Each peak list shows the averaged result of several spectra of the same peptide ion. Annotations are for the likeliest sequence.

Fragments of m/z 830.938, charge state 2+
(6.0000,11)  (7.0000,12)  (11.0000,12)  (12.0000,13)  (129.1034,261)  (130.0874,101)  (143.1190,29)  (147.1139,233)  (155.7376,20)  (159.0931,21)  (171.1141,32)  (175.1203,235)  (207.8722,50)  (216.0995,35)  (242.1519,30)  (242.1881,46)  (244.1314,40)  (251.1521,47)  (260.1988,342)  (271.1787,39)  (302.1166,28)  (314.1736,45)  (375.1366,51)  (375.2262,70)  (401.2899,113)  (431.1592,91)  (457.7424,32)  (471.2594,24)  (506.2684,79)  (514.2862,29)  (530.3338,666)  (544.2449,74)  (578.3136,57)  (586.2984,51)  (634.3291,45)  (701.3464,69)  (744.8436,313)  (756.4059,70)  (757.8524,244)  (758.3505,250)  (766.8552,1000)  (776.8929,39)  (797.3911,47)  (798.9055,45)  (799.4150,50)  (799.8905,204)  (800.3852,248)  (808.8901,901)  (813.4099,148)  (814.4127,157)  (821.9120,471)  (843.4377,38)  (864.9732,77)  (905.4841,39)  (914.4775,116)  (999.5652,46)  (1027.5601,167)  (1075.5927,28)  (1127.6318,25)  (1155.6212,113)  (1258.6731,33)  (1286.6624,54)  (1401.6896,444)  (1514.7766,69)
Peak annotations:
- y1 +K, 147.11
- y2 +I, 260.20
- y3 +D, 375.23
- y4 +M, 506.27
- y5 +Q, 634.33
- y8 +SAL, 905.48
- y10 +GI, 1075.59
- b2 +VA, 171.11
- b6, 586.30
- b8 +GI, 756.41
- b9 +S, 843.44
- b10 +A, 914.48
- b10^2, 457.74
- b11 +L, 1027.56
- b11^2, 514.29
- b12 +Q, 1155.62
- b12^2, 578.31
- b13 +M, 1286.66
- b14 +D, 1401.69
- b14^2, 701.35
- b15 +I, 1514.78
- y1-18, 129.10
- y1-17, 130.09
- y2-18, 242.19
- a2, 143.12
- a11, 999.57
- a12, 1127.63
- a13, 1258.67
- internal-AGS, 216.10
- internal-QMD, 375.14
Potential peptides:
- VAGSRDGISALQMDIK (confidence 99%)
Formula: C69H121N21O24S; Calculated monoisotopic mass: 1659.8614 Da; Intensity explained: 33%; Bonds covered: 10 of 15; Order not fixed by the main ion series: V1-A2, G3-D6, G7-I8

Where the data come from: organism=Escherichia coli. Precursor fragmentation: HCD.